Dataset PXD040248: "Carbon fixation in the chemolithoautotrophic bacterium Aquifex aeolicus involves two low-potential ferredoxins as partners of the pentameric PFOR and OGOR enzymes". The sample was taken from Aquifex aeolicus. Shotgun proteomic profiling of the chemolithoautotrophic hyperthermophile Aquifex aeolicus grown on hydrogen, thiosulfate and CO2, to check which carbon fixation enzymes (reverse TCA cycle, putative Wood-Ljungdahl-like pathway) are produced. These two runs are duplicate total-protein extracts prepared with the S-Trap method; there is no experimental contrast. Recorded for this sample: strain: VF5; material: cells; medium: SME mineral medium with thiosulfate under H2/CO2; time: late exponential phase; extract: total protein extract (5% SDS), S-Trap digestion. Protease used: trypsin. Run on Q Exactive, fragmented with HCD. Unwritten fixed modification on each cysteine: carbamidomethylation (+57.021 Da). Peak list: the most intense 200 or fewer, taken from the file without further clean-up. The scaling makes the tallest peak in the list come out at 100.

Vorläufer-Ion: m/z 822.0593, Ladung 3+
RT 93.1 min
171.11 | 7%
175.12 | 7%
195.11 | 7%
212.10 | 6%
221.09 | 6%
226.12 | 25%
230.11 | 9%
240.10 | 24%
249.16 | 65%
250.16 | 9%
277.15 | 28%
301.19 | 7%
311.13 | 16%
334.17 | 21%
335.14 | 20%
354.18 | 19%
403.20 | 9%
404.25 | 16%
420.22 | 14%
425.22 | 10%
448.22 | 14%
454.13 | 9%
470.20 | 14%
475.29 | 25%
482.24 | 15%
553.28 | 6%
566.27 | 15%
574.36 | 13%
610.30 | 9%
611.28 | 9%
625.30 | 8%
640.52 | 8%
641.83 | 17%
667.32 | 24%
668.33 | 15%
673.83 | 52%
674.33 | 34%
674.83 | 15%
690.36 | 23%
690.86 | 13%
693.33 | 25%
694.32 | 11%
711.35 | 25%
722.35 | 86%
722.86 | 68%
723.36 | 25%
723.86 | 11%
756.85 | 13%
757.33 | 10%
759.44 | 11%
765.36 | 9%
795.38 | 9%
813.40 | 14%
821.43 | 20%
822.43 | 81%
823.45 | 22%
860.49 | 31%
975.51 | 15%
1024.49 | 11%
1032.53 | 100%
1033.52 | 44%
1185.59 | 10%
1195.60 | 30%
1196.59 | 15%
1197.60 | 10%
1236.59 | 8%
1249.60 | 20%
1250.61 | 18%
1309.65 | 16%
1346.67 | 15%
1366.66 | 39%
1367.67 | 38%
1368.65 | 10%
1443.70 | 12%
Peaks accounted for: 175.12 = y(1) +R, 667.32 = y(5), 795.38 = y(6) +Q, 1024.49 = y(8) +TQ, 1249.60 = y(10) +PQ, 625.30 = y(10)^2, 673.83 = y(11)^2 +P, 1443.70 = y(12) +P, 722.35 = y(12)^2, 240.10 = b(2) +(-17.03)-QQ, 311.13 = b(3) +A, 641.83 = y(11)-CH4SO^2, 690.36 = y(12)-CH4SO^2, 212.10 = a(2), 354.18 = int. PQQ, 420.22 = int. PPPQ, 425.22 = int. QAPQ, 482.24 = int. PQQQ, 610.30 = int. PQQQQ, 668.33 = y(5) iso1, 674.33 = y(11)^2 iso1, 674.83 = y(11)^2 iso2, 690.86 = y(12)-CH4SO^2 iso1, 722.86 = y(12)^2 iso1, 723.36 = y(12)^2 iso2, 1250.61 = y(10) iso1
Suggested sequence: (-17.03)-QQAPQQQQTPPPQTQQPM(+15.99)FTR
Match probability: 0.90
Chemical formula: C105H162N32O35S; Theoretical neutral mass: 2463.1601 Da; Precursor mass error: -1.6 ppm; Cleavages seen: 9 of 20; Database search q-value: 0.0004; Protein match: Iron-sulfur cluster carrier protein (mrp, O66946); Residues: 85-105; Organism: Aquifex aeolicus